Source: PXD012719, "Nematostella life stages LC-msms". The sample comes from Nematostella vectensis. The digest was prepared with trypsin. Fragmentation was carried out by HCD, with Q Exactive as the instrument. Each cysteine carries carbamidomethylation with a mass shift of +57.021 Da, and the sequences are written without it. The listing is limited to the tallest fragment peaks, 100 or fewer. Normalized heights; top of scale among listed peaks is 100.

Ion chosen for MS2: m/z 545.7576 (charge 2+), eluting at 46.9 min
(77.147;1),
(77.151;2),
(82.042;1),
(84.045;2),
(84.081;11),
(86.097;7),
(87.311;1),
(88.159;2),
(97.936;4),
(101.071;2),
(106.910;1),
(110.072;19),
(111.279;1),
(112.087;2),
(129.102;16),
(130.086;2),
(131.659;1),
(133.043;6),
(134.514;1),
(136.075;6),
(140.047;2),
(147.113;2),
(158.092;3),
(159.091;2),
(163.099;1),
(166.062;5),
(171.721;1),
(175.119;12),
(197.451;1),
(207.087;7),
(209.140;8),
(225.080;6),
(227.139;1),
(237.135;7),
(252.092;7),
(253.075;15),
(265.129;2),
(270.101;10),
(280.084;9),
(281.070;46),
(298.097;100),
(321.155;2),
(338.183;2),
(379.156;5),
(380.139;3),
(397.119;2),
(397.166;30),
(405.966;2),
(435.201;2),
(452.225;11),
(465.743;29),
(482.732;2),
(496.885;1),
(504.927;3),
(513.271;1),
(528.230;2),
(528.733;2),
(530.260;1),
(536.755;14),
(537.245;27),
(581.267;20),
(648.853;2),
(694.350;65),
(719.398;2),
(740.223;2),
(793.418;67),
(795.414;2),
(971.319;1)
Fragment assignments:
175.119 → y1+
338.183 → y2+
452.225 → y3+
581.267 → y4+
694.350 → y5+
793.418 → y6+
465.743 → y7++
298.097 → b2+
397.166 → b3+
158.092 → y1-NH3+
321.155 → y2-NH3+
435.201 → y3-NH3+
280.084 → b2-H2O+
379.156 → b3-H2O+
133.043 → a1+
270.101 → a2+
536.755 → prec-H2O++
537.245 → prec-NH3++
209.140 → int. HV-CO
237.135 → int. HV
84.045 → E-H2O immonium
86.097 → L/I immonium
110.072 → H immonium
112.087 → R-NH3 immonium
136.075 → Y immonium
Proposed peptide: CHVIENYR, almost certain, 99%
Mods: only the fixed ones
Theoretical neutral mass: 1089.5026 Da
Error: -1.8 ppm
Matched intensity: 72%
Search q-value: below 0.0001
Source protein: cathepsin X (NEMVEDRAFT_v1g117697, A7SGN5)
Protein's organism: Nematostella vectensis
Precursor neutral mass: 1089.501 Da